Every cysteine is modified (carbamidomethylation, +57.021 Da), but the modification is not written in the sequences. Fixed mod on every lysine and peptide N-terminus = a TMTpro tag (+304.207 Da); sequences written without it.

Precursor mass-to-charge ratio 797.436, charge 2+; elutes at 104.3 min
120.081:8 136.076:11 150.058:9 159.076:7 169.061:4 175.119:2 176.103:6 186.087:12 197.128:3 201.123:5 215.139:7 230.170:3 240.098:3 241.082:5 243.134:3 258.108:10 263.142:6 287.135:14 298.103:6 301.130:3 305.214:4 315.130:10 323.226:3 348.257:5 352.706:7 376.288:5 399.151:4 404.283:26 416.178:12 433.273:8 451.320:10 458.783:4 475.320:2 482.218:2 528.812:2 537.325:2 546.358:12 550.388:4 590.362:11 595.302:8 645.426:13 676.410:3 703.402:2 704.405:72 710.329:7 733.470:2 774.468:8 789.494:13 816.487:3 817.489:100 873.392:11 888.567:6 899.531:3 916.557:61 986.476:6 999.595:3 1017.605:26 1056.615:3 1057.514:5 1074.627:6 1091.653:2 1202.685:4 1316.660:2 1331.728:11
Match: VWNLVTGQEIM
Confidence: near certain
Mods: only the fixed ones; Molecular formula: C66[13C]7H117N15[15N]2O20S; Share of listed intensity explained: 71%; Backbone bonds with an ion: 10 of 10; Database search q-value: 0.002; Order taken from the database: none
Fragment assignments:
* 150.058 = y1
* 263.142 = y2
* 404.283 = b1
* 590.362 = b2
* 704.405 = b3
* 817.489 = b4
* 916.557 = b5
* 1017.605 = b6
* 1074.627 = b7
* 1202.685 = b8
* 1331.728 = b9
* 899.531 = b5-NH3
* 999.595 = b6-H2O
* 1056.615 = b7-H2O
* 376.288 = a1
* 676.410 = a3
* 789.494 = a4
* 888.567 = a5
* 159.076 = internal TG
* 186.087 = internal GQ
* 201.123 = internal VT
* 215.139 = internal EI-CO
* 240.098 = internal QE-H2O
* 243.134 = internal EI
* 258.108 = internal QE
* 287.135 = internal TGQ
* 301.130 = internal WN
* 315.130 = internal GQE
* 416.178 = internal TGQE
* 305.214 = whole tag

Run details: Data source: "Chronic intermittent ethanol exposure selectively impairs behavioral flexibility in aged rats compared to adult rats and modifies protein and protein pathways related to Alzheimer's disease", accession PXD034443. Biological source: Rattus norvegicus. Sample details: material: hippocampus; time: young adult (8 weeks old at start); tmt mix: ethanol gavage and water gavage rats; fraction: 13. Enzyme: trypsin. Spectra from Q Exactive HF.